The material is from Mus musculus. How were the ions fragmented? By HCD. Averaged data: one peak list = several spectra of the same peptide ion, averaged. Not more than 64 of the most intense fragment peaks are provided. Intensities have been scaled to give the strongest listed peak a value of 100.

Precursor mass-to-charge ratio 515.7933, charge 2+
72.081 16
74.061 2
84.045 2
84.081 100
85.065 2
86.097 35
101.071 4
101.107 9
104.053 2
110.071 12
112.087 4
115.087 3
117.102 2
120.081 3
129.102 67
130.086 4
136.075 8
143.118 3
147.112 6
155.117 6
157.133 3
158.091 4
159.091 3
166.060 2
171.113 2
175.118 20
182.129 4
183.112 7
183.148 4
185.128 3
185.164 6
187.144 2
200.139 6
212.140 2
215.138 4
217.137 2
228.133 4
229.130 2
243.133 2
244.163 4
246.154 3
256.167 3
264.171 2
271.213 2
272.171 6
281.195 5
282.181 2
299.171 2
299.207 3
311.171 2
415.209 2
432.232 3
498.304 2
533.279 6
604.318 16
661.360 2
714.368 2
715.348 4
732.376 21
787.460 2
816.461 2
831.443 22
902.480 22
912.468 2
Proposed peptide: KAVQATWAR
Probability: 99%
Elemental formula: C46H75N15O12
Calculated mass: 1029.5720 Da
Explained intensity: 59%
From protein: Cytoglobin (Cygb, Q9CX80)
Residues whose order the peaks leave open: none
Peaks accounted for:
175.118,y1
246.154,y2
432.232,y3
533.279,y4
604.318,y5
732.376,y6
831.443,y7
902.480,y8
200.139,b2
299.207,b3
498.304,b5
158.091,y1-NH3
229.130,y2-NH3
415.209,y3-NH3
714.368,y6-H2O
715.348,y6-NH3
182.129,b2-H2O
183.112,b2-NH3
281.195,b3-H2O
282.181,b3-NH3
101.107,a1
271.213,a3
299.171,internal-AVQ
72.081,immonium V
74.061,immonium T
84.045,immonium Q-NH3
84.081,immonium K-NH3
101.071,immonium Q
112.087,immonium R-NH3
159.091,immonium W